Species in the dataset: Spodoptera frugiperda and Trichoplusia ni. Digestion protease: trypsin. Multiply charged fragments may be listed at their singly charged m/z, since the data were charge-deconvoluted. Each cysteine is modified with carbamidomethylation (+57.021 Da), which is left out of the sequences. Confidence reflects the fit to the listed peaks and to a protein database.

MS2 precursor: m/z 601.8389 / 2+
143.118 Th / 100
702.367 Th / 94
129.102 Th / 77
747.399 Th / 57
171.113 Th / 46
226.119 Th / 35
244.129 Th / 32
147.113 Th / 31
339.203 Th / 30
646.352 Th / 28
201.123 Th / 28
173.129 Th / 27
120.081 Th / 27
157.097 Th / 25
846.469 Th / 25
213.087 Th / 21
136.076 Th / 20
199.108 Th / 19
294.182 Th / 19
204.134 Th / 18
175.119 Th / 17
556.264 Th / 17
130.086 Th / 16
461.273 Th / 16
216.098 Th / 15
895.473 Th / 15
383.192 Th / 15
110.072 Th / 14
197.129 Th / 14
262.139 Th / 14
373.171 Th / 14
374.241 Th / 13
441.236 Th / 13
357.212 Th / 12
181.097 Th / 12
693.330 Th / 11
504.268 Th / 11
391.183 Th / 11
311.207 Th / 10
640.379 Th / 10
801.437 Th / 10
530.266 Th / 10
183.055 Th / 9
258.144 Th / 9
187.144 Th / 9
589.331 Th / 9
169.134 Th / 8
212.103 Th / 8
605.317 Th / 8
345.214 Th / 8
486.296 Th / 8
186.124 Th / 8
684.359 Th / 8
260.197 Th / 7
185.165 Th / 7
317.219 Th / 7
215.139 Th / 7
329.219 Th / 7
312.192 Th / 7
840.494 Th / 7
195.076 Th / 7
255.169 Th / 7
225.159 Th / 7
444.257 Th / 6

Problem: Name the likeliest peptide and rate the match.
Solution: GVSLVTGGASGLGK (prob. 0.99)

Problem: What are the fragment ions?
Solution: [(129.102, "a2+"), (130.086, "y1-NH3+"), (147.113, "y1+"), (157.097, "b2+"), (186.124, "y2-H2O+"), (204.134, "y2+"), (216.098, "int. TGG"), (226.119, "b3-H2O+"), (244.129, "b3+"), (258.144, "int. VTG"), (317.219, "y3+"), (329.219, "a4+"), (339.203, "b4-H2O+"), (357.212, "b4+"), (374.241, "y4+"), (461.273, "y5+"), (589.331, "y7+"), (646.352, "y8+"), (747.399, "y9+"), (846.469, "y10+")]